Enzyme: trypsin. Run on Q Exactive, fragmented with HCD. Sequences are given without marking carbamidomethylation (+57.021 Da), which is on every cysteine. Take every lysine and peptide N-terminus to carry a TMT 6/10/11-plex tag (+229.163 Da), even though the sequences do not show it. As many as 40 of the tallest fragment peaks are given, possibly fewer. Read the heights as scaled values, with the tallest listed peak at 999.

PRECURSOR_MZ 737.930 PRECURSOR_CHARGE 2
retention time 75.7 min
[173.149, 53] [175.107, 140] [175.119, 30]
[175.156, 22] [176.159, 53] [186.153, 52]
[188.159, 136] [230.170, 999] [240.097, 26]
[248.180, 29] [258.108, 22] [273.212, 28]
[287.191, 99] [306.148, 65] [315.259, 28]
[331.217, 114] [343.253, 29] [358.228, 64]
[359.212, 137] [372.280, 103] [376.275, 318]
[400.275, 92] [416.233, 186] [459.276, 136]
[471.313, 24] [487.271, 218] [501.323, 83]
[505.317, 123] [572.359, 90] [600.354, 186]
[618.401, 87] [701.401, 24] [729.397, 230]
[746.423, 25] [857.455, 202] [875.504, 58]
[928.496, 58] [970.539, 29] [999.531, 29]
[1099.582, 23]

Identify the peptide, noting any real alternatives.
EGAIEQLEK - 0.99

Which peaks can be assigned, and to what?
376.275 (y1); 505.317 (y2); 618.401 (y3); 875.504 (y5); 359.212 (b1); 416.233 (b2); 487.271 (b3); 600.354 (b4); 729.397 (b5); 857.455 (b6); 970.539 (b7); 1099.582 (b8); 331.217 (a1); 459.276 (a3); 572.359 (a4); 701.401 (a5); 240.097 (internal EQ-H2O); 258.108 (internal EQ); 230.170 (intact tag)

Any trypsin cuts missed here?
No, none.

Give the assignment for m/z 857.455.
That peak, m/z 857.455, is b6: the first 6 residues (EGAIEQ), charge 1+.

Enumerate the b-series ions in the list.
b1, b2, b3, b4, b5, b6, b7 and b8.